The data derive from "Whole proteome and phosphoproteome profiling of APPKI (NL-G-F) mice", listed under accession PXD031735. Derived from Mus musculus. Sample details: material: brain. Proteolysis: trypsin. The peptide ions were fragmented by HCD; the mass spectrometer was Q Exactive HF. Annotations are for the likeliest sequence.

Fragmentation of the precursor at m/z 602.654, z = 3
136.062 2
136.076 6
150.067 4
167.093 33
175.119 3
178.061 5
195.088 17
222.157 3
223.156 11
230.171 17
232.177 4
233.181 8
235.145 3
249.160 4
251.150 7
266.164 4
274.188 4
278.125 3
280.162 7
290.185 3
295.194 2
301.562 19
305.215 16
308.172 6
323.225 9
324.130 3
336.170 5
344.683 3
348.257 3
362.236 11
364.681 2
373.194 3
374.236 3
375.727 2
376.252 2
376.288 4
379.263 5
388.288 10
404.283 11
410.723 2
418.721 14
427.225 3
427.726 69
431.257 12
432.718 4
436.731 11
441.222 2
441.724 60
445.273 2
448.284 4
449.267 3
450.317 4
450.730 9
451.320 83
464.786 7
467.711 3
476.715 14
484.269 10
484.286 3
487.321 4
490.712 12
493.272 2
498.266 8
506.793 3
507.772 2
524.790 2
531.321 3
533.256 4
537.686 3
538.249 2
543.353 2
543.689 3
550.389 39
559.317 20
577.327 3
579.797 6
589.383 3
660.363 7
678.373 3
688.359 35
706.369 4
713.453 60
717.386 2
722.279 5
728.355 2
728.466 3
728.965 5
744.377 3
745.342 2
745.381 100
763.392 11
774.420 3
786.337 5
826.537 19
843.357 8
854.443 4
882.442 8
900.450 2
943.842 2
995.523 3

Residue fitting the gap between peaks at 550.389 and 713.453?
The match is tyrosine (Y): gap 163.064, residue mass 163.063.

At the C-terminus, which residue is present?
Lysine, written K.

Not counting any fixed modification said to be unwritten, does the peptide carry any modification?
Yes, the peptide bears a TMTpro tag on the N-terminus, phosphorylation on S2 and a TMTpro tag on K10.

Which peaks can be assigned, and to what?
y1	451.320
y2	550.389
y3	713.453
y4	826.537
b1	362.236
b4	786.337
b5	843.357
b6++	490.712
b2-H3PO4	431.257
b3-H3PO4	559.317
b4-H3PO4	688.359
b5-H3PO4	745.381
b6-H3PO4	882.442
b6-H3PO4++	441.724
b7-H3PO4	995.523
b7-H3PO4++	498.266
b7-H2O++	538.249
b8-H3PO4++	579.797
GH-CO internal	167.093
GH internal	195.088
HI-CO internal	223.156
HI internal	251.150
GHI internal	308.172
EGH internal	324.130
immonium Y	136.076
whole tag	305.215

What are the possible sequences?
{"[+304.2071]-GS[+79.9663]QEGHIYVK[+304.2071]": 0.99}